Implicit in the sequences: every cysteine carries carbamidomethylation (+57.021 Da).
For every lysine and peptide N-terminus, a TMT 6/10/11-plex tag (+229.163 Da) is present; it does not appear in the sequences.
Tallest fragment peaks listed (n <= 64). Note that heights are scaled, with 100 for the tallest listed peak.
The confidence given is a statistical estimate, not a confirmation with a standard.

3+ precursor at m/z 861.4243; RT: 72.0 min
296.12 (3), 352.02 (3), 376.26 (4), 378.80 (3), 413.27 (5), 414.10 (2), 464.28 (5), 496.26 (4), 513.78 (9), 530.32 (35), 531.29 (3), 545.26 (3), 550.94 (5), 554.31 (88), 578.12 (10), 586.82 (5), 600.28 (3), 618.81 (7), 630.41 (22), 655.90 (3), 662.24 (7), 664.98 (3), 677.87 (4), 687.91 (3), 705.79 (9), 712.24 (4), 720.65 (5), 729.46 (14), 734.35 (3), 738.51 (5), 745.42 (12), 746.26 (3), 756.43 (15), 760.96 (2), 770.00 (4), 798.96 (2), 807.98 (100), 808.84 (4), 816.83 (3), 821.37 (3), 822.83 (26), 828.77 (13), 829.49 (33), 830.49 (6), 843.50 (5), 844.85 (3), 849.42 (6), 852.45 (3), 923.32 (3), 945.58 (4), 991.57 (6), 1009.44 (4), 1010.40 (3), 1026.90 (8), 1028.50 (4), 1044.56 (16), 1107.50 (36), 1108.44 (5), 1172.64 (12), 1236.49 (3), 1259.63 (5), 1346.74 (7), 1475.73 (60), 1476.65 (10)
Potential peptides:
#1 MQAGQISVQSSEPSS[Phospho]PEPGK, 90%
#2 MQAGQISVQSSEPS[Phospho]SPEPGK, 10%
Mods: phosphorylation on S15
Calculated mass: 2581.2501 Da
Mass error: +0.4 ppm
Intensity explained: 59%
Bonds covered: 11 of 19
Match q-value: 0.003
From protein: Zinc finger E-box-binding homeobox 1 (ZEB1, P37275)
Residues: 632-651
Ion assignments for the first candidate:
376.26,y1+
378.80,y5++
413.27,y6-H3PO4++
530.32,y3+
531.29,y3+ iso1
554.31,y8++
600.28,b4-NH3+
618.81,y9++
630.41,b10++
662.24,y10++
664.98,b11-H2O++
705.79,y11++
729.46,b12-H2O++
745.42,b5+
746.26,b5+ iso1
756.43,y5+
770.00,y12++
821.37,b14-H2O++
828.77,prec-H3PO4+++
923.32,y6+
945.58,b7+
1009.44,y8-H3PO4+
1044.56,b8+
1107.50,y8+
1108.44,y8+ iso1
1172.64,b9+
1236.49,y9+
1259.63,b10+
1346.74,b11+
1475.73,b12+
1476.65,b12+ iso1

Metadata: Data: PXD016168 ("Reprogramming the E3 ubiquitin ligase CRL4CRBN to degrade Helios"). Sample species: Homo sapiens. The sample: run type: fraction series; strain: Jurkat; material: cells; health: T-cell acute lymphoblastic leukemia cell line; time: 4 hours; tmt channels: vehicle (DMSO) x3, ALV1 1 µM, ALV2 1 µM; fraction: 3. The digestion used trypsin. Recorded with CID fragmentation (instrument: Orbitrap Fusion Lumos). Expect fragment mass errors of up to 0.5 m/z.